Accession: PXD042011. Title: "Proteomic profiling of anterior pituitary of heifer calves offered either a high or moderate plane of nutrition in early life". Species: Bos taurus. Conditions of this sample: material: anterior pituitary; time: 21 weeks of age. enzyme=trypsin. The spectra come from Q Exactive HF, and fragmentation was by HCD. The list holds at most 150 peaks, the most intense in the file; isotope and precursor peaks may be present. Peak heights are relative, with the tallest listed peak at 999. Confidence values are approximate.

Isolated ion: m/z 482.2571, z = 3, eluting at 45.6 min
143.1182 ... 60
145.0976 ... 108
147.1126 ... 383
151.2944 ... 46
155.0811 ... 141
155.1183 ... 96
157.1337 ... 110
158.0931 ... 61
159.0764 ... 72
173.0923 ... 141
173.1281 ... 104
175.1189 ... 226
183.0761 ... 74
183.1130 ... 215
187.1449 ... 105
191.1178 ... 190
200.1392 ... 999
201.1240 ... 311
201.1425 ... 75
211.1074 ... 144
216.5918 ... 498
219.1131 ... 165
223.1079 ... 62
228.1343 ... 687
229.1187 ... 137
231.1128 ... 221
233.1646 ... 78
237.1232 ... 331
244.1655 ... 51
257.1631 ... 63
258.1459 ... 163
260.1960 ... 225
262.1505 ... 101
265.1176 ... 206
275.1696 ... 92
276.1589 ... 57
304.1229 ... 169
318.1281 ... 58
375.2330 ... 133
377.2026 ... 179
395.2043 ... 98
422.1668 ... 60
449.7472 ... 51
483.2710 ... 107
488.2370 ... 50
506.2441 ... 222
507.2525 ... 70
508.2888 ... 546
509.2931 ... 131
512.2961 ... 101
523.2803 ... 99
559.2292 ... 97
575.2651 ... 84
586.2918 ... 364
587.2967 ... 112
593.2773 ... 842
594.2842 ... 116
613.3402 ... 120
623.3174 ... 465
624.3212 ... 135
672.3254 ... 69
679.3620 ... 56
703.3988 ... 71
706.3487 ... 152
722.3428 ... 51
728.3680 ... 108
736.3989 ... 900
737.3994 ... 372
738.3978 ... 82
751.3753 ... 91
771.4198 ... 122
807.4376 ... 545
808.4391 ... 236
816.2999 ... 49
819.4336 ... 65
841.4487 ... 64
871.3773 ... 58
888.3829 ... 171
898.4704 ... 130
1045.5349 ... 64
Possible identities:
1. VQTAFGLDTHLSR: confident
Molecular formula: C63H101N19O20 | Matched intensity: 25% | Cleavages seen: 10 of 12 | From protein: von Willebrand factor A domain-containing protein 2 (VWA2, A0AAA9SUQ2) | Species: Bos taurus
Marked peaks:
200.1392	a2
228.1343	b2
586.2918	b6-18
175.1189	y1
211.1074	b2-17
375.2330	y3
898.4704	y8
613.3402	y5
587.2967	b6-18 M+1
728.3680	y6
512.2961	y4
262.1505	y2
523.2803	y9^2
201.1425	a2 M+1
1045.5349	y9
841.4487	y7
158.0931	y1-17
449.7472	y8^2